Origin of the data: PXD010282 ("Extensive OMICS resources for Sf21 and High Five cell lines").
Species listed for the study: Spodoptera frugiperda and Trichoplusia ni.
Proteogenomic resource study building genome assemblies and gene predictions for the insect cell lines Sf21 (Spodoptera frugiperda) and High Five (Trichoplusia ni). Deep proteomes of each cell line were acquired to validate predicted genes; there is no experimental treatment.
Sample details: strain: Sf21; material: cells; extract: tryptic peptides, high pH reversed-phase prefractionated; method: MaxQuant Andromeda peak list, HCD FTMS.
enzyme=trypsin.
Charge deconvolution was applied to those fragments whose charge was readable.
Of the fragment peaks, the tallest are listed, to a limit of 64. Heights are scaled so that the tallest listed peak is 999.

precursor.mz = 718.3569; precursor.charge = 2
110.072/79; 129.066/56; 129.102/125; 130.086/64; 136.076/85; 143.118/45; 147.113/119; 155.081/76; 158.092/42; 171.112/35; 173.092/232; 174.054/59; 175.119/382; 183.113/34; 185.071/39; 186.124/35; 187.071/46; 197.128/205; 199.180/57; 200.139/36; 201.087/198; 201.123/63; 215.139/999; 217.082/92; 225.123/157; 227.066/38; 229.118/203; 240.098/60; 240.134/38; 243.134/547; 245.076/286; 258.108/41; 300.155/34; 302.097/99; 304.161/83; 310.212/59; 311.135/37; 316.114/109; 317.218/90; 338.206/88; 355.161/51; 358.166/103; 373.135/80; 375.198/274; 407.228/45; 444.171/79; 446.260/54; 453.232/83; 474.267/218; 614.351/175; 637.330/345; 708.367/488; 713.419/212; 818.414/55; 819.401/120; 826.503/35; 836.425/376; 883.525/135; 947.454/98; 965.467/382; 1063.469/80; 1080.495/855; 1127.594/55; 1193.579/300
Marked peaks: 175.119 y(1)+; 304.161 y(2)+; 375.198 y(3)+; 474.267 y(4)+; 637.330 y(5)+; 708.367 y(6)+; 836.425 y(7)+; 965.467 y(8)+; 1080.495 y(9)+; 1193.579 y(10)+; 243.134 b(2)+; 158.092 y(1)-NH3+; 818.414 y(7)-H2O+; 819.401 y(7)-NH3+; 947.454 y(8)-H2O+; 1063.469 y(9)-NH3+; 225.123 b(2)-H2O+; 338.206 b(3)-H2O+; 453.232 b(4)-H2O+; 215.139 a(2)+; 143.118 VA-CO internal; 171.112 VA internal; 173.092 AE-CO internal; 201.087 AE internal; 201.123 ID-CO internal; 217.082 DE-CO internal; 227.066 DE-H2O internal; 229.118 ID internal; 240.098 EQ-H2O internal; 245.076 DE internal; 258.108 EQ internal; 300.155 VAE internal; 373.135 DEQ internal; 444.171 DEQA internal; 136.076 Imm-Y
Best candidate: ELIDEQAYVAER
Conf.: 0.99
Modified residues: none | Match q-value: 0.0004 | Neutral mass: 1434.699 Da | Stretches of unproven order: E1-L2